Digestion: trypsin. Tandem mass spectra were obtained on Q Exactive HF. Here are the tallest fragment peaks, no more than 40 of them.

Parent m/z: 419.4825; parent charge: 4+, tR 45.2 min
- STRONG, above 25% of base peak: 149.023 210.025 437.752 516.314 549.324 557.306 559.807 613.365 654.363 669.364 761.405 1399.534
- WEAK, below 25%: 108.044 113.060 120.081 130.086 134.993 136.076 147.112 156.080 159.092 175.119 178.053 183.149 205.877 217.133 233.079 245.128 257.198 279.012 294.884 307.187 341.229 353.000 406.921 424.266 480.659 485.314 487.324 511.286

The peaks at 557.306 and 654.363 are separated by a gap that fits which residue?
Observed 97.057, residue mass 97.053, matched to proline (P).

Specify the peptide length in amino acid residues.
Residues: 14.

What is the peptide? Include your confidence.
{"RLATDPFLPDAFRR": "confident"}

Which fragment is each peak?
175.12 y1
549.32 y4
761.41 y6
437.75 y7(2+)
511.29 y8(2+)
559.81 y9(2+)
341.23 b3
557.31 b5
654.36 b6
424.27 b4-18
217.13 internal PF-28
245.13 internal PF
120.08 F immonium

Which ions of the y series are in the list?
y1, y4, y6, y7, y8 and y9.

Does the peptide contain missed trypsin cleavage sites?
2 altogether: after R1 and R13.

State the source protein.
Uncharacterized protein (CHLRE_16g680000v5, A8J3U9), residues 92 to 105.

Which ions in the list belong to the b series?
b3, b5 and b6.